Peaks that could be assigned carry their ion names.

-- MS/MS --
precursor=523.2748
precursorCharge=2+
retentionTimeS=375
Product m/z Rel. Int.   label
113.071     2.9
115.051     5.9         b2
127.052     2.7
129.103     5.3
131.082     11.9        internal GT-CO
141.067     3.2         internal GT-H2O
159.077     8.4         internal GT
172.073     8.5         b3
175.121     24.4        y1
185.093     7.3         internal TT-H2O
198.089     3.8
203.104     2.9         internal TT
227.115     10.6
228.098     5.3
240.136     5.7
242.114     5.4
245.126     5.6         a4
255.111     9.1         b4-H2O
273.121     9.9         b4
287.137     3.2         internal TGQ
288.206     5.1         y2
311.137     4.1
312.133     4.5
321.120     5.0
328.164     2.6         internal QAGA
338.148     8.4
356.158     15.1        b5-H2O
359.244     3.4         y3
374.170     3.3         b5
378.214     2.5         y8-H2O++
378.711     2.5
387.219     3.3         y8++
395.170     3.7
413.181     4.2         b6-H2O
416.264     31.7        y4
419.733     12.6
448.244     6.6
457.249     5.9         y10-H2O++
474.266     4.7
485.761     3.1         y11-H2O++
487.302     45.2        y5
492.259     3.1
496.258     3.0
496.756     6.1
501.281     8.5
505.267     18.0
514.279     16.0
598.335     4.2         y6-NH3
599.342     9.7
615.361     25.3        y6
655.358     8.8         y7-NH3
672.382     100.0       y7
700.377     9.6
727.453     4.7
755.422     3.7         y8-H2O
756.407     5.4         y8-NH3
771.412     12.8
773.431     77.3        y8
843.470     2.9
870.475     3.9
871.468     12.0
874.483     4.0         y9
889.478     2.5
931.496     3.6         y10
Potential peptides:
1. GGGTTGQAGALR, probability 99%
Modified residues: none
Molecular formula: C41H72N16O16
Monoisotopic mass: 1044.5312 Da
Bonds covered: 10 of 11
Species: Acididesulfobacillus acetoxydans
Order not fixed by the main ion series: none

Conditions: The sample material stems from Acididesulfobacillus acetoxydans. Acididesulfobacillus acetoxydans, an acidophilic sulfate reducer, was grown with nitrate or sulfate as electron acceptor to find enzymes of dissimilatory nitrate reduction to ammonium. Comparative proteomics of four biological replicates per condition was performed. Recorded for this sample: strain: DSM 29876; material: cells; medium: anoxic basal medium with glycerol and yeast extract; time: mid-exponential phase; treatment: sulfate as electron acceptor (20 mM sulfate). Enzyme used for proteolysis: trypsin. Peptides were fragmented with HCD and the spectra were recorded on Orbitrap Exploris 480.